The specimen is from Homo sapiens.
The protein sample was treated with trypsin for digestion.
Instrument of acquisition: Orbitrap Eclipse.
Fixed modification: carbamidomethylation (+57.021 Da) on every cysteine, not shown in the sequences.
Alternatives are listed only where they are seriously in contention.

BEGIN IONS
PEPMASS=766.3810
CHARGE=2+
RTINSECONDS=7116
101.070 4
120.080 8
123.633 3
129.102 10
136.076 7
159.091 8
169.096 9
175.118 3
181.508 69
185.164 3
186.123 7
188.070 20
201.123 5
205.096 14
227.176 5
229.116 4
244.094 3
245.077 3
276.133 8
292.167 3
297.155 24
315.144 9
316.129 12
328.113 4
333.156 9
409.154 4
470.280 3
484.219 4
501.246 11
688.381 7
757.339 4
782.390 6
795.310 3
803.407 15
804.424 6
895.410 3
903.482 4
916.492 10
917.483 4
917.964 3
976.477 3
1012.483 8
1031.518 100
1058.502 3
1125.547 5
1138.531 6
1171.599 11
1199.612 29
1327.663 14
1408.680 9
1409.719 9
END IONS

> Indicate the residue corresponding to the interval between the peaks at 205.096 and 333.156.
Gap 128.060: glutamine (Q), residue mass 128.059.

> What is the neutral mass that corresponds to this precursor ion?
The neutral mass is 1530.747 Da, from (m/z − 1.00728) × 2.

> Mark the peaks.
Q immonium: 101.07
F immonium: 120.08
W immonium: 159.09
internal PA: 169.10
y1: 205.10
internal PAQ: 297.16
y2-H2O: 315.14
y2-NH3: 316.13
y2: 333.16
b4: 470.28
y4-NH3: 484.22
y4: 501.25
b6: 688.38
b7: 803.41
b8: 916.49
b9: 1031.52
b11: 1199.61
b12: 1327.66

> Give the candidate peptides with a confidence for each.
#1 RALEAFDLDPAQW, near certain

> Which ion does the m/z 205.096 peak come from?
Identity of m/z 205.096: y1 - the last residue (W), charge 1+.

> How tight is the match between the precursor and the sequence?
That is an error of +0.5 ppm, since the calculated m/z is 766.3806.

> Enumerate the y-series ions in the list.
y1, y2 and y4.